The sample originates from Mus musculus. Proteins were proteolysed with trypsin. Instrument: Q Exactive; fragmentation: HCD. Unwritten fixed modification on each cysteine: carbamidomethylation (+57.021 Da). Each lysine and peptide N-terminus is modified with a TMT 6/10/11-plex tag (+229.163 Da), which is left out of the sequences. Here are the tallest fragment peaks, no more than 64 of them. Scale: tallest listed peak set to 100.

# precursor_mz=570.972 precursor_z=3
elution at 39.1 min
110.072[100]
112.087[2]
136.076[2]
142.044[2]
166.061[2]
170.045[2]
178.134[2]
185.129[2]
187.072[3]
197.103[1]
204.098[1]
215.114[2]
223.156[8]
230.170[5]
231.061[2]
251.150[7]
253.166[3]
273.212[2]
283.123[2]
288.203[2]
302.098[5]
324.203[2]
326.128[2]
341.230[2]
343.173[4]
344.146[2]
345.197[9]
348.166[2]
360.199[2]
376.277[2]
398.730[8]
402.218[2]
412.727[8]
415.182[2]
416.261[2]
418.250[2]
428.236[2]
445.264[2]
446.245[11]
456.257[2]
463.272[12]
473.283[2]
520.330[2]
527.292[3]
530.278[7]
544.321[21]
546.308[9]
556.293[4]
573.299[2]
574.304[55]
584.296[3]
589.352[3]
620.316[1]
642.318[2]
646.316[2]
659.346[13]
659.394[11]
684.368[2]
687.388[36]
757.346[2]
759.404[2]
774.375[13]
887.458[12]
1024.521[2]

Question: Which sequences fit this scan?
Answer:
- DTQLHLDDALRGQ | 0.99

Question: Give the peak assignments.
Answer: 204.10 -> y2 +GQ, 360.20 -> y3 +R, 473.28 -> y4 +L, 544.32 -> y5 +A, 659.35 -> y6 +D, 774.38 -> y7 +D, 887.46 -> y8 +L, 1024.52 -> y9 +H, 345.20 -> b1 +D, 446.25 -> b2 +T, 574.30 -> b3 +Q, 687.39 -> b4 +L, 412.73 -> b5++ +H, 584.30 -> b8++ +LDD, 187.07 -> y2-NH3, 343.17 -> y3-NH3, 456.26 -> y4-NH3, 527.29 -> y5-NH3, 642.32 -> y6-NH3, 757.35 -> y7-NH3, 428.24 -> b2-H2O, 556.29 -> b3-H2O, 418.25 -> a2, 546.31 -> a3, 659.39 -> a4, 185.13 -> AL internal, 223.16 -> LH-CO internal, 231.06 -> DD internal, 251.15 -> LH internal, 302.10 -> DDA internal, 341.23 -> ALR internal, 344.15 -> LDD internal, 415.18 -> LDDA internal, 110.07 -> imm(H), 112.09 -> imm(R-NH3), 230.17 -> tag ion

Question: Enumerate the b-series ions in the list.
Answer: b1, b2, b3, b4, b5 and b8.

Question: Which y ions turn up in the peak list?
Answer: y2, y3, y4, y5, y6, y7, y8 and y9.

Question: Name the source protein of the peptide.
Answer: Myosin-2 (Myh2, G3UW82), residues 1659 to 1671 (other genes whose proteins hold it: 4).

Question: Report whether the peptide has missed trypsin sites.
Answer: 1 missed, following R11.